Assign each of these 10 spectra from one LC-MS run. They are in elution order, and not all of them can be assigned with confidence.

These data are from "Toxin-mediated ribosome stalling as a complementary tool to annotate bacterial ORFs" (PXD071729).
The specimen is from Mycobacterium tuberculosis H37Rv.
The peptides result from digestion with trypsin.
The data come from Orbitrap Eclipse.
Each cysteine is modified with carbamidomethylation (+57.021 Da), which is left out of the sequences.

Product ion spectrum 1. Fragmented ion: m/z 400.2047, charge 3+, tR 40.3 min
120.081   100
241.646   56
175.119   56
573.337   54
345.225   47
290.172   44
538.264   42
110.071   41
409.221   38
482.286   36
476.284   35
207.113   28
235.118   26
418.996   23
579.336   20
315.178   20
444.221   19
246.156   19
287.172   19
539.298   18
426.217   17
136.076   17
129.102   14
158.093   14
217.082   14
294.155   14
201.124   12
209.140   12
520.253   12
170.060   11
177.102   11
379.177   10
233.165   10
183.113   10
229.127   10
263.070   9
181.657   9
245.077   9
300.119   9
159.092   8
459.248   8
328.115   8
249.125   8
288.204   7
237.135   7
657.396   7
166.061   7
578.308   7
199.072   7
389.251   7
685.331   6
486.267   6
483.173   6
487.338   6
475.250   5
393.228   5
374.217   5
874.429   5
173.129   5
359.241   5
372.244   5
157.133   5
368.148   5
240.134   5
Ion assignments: 175.119 = y1 +R; 379.177 = y3 +GM[Oxidation]; 294.155 = b3 +GVH; 393.228 = b4 +V; 578.308 = b6 +AN; 158.093 = y1-17; 315.178 = y3-64; 444.221 = y8-18^2+; 129.102 = a2; 110.071 = immonium H
Sequence: GVHVANIEGM[Oxidation]R
Estimated probability: 0.95

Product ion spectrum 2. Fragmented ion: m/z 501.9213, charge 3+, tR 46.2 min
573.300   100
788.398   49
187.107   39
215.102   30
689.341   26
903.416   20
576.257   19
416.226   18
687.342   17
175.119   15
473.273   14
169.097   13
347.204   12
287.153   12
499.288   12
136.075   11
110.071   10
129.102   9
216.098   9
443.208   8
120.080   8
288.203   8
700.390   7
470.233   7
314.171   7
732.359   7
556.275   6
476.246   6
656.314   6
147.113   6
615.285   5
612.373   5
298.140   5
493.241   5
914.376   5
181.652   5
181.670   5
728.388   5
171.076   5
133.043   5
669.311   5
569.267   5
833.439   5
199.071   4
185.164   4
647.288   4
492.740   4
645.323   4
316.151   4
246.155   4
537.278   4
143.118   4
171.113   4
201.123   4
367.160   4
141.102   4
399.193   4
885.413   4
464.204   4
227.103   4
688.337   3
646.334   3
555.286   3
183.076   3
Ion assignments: 147.113 = y1 +K; 473.273 = y5; 645.323 = y7 +GD; 732.359 = y8 +S; 688.337 = y14^2+; 499.288 = b5; 612.373 = b6 +I; 129.102 = y1-18; 201.123 = y2-17; 133.043 = immonium C(cam)
Sequence: KLADAICSGDPTGAK
Estimated probability: 0.90
Probable second peptide in the scan: DVVLCPGSR, charge 2, m/z 501.76; its peaks: 175.119 = y1; 215.102 = b2; 314.171 = b3; 416.226 = y4; 576.257 = y5; 689.341 = y6

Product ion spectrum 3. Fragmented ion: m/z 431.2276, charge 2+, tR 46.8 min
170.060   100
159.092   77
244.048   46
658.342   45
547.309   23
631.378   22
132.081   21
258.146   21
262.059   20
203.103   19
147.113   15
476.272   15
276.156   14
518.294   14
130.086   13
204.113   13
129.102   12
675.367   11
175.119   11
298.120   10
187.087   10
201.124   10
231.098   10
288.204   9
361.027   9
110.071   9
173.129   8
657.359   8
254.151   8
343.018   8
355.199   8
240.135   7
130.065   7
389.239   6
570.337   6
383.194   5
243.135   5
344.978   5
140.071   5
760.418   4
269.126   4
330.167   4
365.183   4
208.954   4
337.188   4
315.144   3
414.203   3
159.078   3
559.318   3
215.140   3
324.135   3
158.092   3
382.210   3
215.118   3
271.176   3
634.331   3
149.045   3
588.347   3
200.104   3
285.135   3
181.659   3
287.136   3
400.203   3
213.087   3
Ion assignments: 147.113 = y1 +K; 276.156 = y2 +E; 389.239 = y3 +L; 476.272 = y4 +S; 547.309 = y5 +A; 675.367 = y6 +Q; 315.144 = b2 +WQ; 129.102 = y1-18; 130.086 = y1-17; 258.146 = y2-18; 657.359 = y6-18; 658.342 = y6-17; 298.120 = b2-17; 269.126 = internal-QAS-18; 287.136 = internal-QAS; 330.167 = internal-SLE; 159.092 = immonium W
Sequence: WQASLEK
Estimated probability: 0.99

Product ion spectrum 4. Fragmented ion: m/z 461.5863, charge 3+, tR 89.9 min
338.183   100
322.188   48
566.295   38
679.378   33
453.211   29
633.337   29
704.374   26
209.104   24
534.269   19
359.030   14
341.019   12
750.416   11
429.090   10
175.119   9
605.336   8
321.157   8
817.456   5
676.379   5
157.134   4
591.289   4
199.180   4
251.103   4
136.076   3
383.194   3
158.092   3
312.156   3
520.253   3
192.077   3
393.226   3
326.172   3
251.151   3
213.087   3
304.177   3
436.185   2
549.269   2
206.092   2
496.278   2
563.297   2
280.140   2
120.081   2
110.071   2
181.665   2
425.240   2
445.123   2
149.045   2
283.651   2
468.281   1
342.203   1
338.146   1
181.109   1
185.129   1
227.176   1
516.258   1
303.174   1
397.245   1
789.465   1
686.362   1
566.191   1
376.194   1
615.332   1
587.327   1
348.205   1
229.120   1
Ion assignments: 175.119 = y1 +R; 338.183 = y2 +Y; 453.211 = y3 +D; 566.295 = y4 +L; 283.651 = y4^2+; 679.378 = y5 +L; 750.416 = y6 +A; 209.104 = b2 +AH; 322.188 = b3 +L; 534.269 = b5 +PD; 633.337 = b6 +V; 704.374 = b7 +A; 817.456 = b8 +L; 158.092 = y1-17; 321.157 = y2-17; 436.185 = y3-17; 549.269 = y4-17; 304.177 = b3-18; 516.258 = b5-18; 615.332 = b6-18; 686.362 = b7-18; 181.109 = a2; 676.379 = a7; 789.465 = a8; 157.134 = internal-AL-28; 185.129 = internal-AL; 199.180 = internal-LL-28; 213.087 = internal-PD; 227.176 = internal-LL; 229.120 = internal-LD; 251.151 = internal-HL; 312.156 = internal-PDV; 326.172 = internal-LPD; 342.203 = internal-LLD; 348.205 = internal-HLP; 383.194 = internal-PDVA; 425.240 = internal-LPDV; 496.278 = internal-PDVAL; 110.071 = immonium H; 136.076 = immonium Y
Sequence: AHLPDVALLDYR
Estimated probability: 0.99

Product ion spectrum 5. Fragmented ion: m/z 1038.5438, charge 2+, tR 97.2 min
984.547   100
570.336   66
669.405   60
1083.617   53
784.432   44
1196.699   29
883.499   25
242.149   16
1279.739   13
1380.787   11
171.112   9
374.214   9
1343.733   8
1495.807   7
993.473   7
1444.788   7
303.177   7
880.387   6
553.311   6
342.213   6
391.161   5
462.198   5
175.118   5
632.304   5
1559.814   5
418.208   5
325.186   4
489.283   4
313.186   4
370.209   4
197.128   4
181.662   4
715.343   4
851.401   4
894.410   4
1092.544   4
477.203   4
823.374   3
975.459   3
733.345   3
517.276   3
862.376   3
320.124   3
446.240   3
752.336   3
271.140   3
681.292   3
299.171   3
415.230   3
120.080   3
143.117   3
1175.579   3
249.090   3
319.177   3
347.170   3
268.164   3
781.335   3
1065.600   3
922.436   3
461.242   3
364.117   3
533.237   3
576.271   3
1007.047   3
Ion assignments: 175.118 = y1 +R; 303.177 = y3 +GA; 374.214 = y4 +A; 570.336 = y6 +PV; 669.405 = y7 +V; 784.432 = y8 +D; 883.499 = y9 +V; 984.547 = y10 +T; 1083.617 = y11 +V; 1196.699 = y12 +L; 1343.733 = y13 +M[Oxidation]; 1444.788 = y14 +T; 1559.814 = y15 +D; 171.112 = b2 +VA; 242.149 = b3 +A; 313.186 = b4 +A; 370.209 = b5 +G; 517.276 = b6 +F; 632.304 = b7 +D; 733.345 = b8 +T; 880.387 = b9 +M[Oxidation]; 993.473 = b10 +L; 1092.544 = b11 +V; 553.311 = y6-17; 1065.600 = y11-18; 1279.739 = y13-64; 1380.787 = y14-64; 1495.807 = y15-64; 715.343 = b8-18; 862.376 = b9-18; 975.459 = b10-18; 1175.579 = b12-18; 143.117 = a2; 342.213 = a5; 489.283 = a6; 197.128 = internal-VP; 249.090 = internal-TM[Oxidation]; 268.164 = internal-PVA; 271.140 = internal-AAAG; 299.171 = internal-VAGA; 320.124 = internal-GFD; 325.186 = internal-PVAG; 347.170 = internal-AAGF; 364.117 = internal-DTM[Oxidation]; 391.161 = internal-AGFD; 461.242 = internal-TM[Oxidation]LV; 477.203 = internal-DTM[Oxidation]L; 120.080 = immonium F
Sequence: VAAAGFDTM[Oxidation]LVTVDVPVAGAR
Estimated probability: 0.99

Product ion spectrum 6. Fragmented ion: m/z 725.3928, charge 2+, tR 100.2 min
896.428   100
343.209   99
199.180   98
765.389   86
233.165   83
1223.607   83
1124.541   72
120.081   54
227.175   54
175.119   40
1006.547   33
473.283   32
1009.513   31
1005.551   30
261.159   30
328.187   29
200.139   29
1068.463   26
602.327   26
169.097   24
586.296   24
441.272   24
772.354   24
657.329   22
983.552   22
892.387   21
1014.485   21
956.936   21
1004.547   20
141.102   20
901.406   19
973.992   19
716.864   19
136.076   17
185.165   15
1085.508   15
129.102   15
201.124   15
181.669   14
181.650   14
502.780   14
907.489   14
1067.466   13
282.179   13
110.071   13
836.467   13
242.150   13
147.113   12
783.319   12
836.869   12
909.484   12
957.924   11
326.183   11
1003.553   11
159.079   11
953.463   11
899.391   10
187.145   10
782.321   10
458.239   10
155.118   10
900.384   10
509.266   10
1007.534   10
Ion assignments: 175.119 = y1 +R; 473.283 = y5; 602.327 = y6 +E; 765.389 = y7 +Y; 896.428 = y8 +M; 1009.513 = y9 +L; 1124.541 = y10 +D; 1223.607 = y11 +V; 227.175 = b2 +LI; 441.272 = b4 +VD; 199.180 = a2; 242.150 = internal-GLA; 328.187 = internal-IVD; 136.076 = immonium Y
Sequence: LIVDLMYEGGLAR
Estimated probability: 0.99

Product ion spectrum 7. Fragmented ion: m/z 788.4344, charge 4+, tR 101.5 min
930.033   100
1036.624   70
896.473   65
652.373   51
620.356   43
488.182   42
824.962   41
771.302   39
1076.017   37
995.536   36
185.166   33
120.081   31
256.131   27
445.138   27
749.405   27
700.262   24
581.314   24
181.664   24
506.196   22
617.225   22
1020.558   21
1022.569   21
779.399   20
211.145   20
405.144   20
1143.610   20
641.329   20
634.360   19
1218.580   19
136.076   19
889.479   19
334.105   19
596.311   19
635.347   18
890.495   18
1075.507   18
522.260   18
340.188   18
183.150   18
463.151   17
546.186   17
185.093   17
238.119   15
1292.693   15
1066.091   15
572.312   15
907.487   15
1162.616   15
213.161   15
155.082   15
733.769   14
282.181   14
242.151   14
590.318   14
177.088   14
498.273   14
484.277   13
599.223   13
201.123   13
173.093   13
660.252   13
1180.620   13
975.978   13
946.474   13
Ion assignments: 1036.624 = y10; 824.962 = y17^2+; 930.033 = y19^2+ +PL; 620.356 = y19^3+; 1022.569 = y22^2+ +GGA; 1066.091 = y23^2+ +S; 652.373 = b6; 907.487 = b9 +PAS; 1292.693 = b14; 522.260 = b5-17; 634.360 = b6-18; 635.347 = b6-17; 889.479 = b9-18; 238.119 = internal-PAS-18; 242.151 = internal-LAG; 256.131 = internal-PAS; 282.181 = internal-LPA; 340.188 = internal-PEL
Sequence: QAPELLPASISGGAPLAGGDAQLPHGTTIVALK
Estimated probability: 0.90

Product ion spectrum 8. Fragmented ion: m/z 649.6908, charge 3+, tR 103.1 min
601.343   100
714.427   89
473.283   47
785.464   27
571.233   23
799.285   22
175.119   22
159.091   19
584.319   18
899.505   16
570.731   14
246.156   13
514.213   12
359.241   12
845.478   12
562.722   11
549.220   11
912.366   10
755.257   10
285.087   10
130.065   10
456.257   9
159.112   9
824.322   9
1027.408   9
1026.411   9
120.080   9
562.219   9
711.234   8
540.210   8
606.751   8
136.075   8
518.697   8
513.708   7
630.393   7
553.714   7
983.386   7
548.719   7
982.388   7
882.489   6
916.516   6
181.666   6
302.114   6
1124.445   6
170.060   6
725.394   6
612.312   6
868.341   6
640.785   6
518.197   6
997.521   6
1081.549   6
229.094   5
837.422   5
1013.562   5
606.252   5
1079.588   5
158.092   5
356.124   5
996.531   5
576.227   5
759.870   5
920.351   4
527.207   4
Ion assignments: 175.119 = y1 +R; 630.393 = y6; 845.478 = y9 +GSA; 916.516 = y10 +A; 1079.588 = y11 +Y; 158.092 = y1-17; 899.505 = y10-17; 159.112 = a2; 136.075 = immonium Y
Sequence: SVDPLLSGVYAGSAATIGLR
Estimated probability: 0.90

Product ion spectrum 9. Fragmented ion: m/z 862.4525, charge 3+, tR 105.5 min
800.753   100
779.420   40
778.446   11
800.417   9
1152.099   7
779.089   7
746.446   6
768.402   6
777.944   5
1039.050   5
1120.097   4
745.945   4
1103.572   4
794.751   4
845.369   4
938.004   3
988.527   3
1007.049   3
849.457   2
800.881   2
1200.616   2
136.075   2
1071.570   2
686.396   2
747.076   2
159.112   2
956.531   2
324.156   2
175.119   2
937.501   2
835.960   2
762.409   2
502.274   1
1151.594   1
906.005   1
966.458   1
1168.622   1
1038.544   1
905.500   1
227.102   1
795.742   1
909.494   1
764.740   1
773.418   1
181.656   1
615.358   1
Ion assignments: 175.119 = y1 +R; 777.944 = y15^2+; 937.501 = y18^2+ +GFD; 1038.544 = y20^2+ +TT; 1151.594 = y22^2+ +PE; 800.417 = y23^3+ +P; 745.945 = y15-64^2+; 905.500 = y18-64^2+; 159.112 = a2; 746.446 = y15-64^2+ isotope; 906.005 = y18-64^2+ isotope; 938.004 = y18^2+ isotope
Sequence: SVPPETTGFDPLTVLTGGGRPM[Oxidation]ALR
Estimated probability: 0.60

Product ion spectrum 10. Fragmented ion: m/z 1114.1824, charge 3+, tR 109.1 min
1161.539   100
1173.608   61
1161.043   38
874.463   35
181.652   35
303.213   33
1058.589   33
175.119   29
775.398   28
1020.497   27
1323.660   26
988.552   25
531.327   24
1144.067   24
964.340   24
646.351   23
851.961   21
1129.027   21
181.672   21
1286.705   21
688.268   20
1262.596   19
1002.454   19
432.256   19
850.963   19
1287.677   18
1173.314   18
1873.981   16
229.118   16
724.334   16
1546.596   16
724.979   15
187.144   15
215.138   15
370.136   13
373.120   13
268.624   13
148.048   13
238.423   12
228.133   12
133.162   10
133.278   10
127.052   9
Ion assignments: 175.119 = y1 +R; 303.213 = y2 +K; 432.256 = y3 +E; 531.327 = y4 +V; 646.351 = y5 +D; 775.398 = y6 +E; 874.463 = y7 +V; 1058.589 = y9 +AL; 1173.608 = y10 +D; 1286.705 = y11 +I; 1161.043 = y20^2+; 215.138 = b2 +IT; 1002.454 = b11-18; 187.144 = a2; 373.120 = internal-PCD; 1161.539 = y20^2+ isotope
Sequence: ITGDGGTAM[Oxidation]SLPCDLSDM[Oxidation]EAIDALVEDVEKR
Estimated probability: 0.90